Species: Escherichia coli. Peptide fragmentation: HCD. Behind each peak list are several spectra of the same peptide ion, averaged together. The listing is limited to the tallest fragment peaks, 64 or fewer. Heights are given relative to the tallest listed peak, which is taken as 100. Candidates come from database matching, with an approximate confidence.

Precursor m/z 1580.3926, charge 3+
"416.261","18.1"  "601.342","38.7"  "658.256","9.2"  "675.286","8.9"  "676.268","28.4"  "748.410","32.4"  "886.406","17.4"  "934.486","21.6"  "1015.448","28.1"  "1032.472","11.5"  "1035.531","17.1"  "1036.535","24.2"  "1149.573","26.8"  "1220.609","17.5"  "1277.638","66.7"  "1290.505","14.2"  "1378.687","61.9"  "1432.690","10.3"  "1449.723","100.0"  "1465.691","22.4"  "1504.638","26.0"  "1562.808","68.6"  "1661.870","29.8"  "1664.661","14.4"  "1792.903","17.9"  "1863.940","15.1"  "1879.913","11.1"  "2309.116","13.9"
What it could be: {"Q[-17.0265]PEHSNPLEC[+57.0215]DTLC[+57.0215]FM[+15.9949]GTTVVSGTAQAM[+15.9949]VIATGANTWFGQLAGR": "very likely"}
Modifications: cyclisation to pyroglutamate on Q1, carbamidomethylation on C10, carbamidomethylation on C14, oxidation on M16 and oxidation on M28 | Monoisotopic mass: 4738.1560 Da | Protein match: Magnesium-transporting ATPase, P-type 1 (mgtA, P0ABB8) | Protein's organism: Escherichia coli
Peak assignments: 1449.723 [y(14)] | 1562.808 [y(15)] | 1277.638 [y(12)] | 1378.687 [y(13)] | 601.342 [y(6)] | 748.410 [y(7)] | 1661.870 [y(16)] | 676.268 [b(6)] | 1015.448 [b(9)] | 1149.573 [y(10)] | 1504.638 [b(13)] | 934.486 [y(8)] | 416.261 [y(4)] | 1220.609 [y(11)] | 886.406 [b(8)] | 1035.531 [y(9)] | 1664.661 [b(14)] | 1290.505 [b(11)] | 1432.690 [y(14)-NH3] | 658.256 [b(6)-H2O]